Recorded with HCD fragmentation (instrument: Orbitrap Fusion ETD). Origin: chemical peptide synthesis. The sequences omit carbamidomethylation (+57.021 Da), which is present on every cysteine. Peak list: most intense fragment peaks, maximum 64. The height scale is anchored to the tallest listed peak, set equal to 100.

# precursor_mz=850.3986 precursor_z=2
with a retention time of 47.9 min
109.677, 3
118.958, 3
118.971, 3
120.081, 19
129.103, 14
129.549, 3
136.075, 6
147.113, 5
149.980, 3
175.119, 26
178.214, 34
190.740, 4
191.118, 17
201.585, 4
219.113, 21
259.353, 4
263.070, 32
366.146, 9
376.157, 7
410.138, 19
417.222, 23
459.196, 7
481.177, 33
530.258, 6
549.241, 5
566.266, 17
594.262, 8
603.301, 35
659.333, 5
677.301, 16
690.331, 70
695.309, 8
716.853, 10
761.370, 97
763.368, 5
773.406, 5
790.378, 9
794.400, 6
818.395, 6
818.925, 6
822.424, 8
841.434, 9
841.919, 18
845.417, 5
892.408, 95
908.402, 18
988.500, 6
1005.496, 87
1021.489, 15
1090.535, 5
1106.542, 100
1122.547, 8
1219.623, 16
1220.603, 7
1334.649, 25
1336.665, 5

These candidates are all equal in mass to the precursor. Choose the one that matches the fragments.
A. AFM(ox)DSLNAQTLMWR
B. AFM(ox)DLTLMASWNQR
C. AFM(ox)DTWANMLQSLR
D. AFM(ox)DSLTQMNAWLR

Answer: B
b and y ions that find a matching peak: 6 for A, 15 for B, 6 for C and 7 for D.

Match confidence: firm, 99%
Peak assignments: 120.081 = immonium F | 175.119 = y1 | 191.118 = a2 | 219.113 = b2 | 263.070 = int M(ox)D | 366.146 = b3 | 376.157 = int M(ox)DL | 410.138 = int FM(ox)D | 417.222 = y3 | 459.196 = int ASWN | 481.177 = b4 | 530.258 = b5-CH4SO | 566.266 = a5 | 594.262 = b5 | 603.301 = y4 | 677.301 = b6-H2O | 690.331 = y5 | 695.309 = b6 | 761.370 = y6 | 790.378 = b7-H2O | 818.395 = parent-CH4SO(2+) | 892.408 = y7 | 1005.496 = y8 | 1106.542 = y9 | 1219.623 = y10 | 1334.649 = y11